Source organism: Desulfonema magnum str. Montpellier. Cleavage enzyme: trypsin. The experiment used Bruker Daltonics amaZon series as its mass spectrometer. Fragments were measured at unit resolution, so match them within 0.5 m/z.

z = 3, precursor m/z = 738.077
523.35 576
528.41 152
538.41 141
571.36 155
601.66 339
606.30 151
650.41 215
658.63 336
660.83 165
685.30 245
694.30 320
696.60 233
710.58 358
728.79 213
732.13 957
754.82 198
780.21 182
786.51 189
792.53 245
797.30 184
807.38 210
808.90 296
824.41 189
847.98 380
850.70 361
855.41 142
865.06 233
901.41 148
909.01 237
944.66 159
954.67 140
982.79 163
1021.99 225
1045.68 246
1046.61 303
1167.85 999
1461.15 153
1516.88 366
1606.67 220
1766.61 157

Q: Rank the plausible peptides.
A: {"GISLILVEADRPGVSVSDVGTK": "secure, 99%"}

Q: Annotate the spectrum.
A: 1167.85 = b11; 732.13 = precursor-18^3; 523.35 = y11^2; 1516.88 = y15; 601.66 = y12^2; 658.63 = y13^2; 694.30 = y14^2; 808.90 = y16^2; 1045.68 = y11; 792.53 = y8; 865.06 = y17^2; 696.60 = b7; 1021.99 = y20^2; 754.82 = b15^2; 606.30 = y6; 954.67 = b19^2

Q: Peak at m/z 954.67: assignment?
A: For m/z 954.67, the assignment is b19^2: the first 19 residues (GISLILVEADRPGVSVSDV), charge 2+.

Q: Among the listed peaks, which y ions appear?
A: y6, y8, y11, y12, y13, y14, y15, y16, y17 and y20.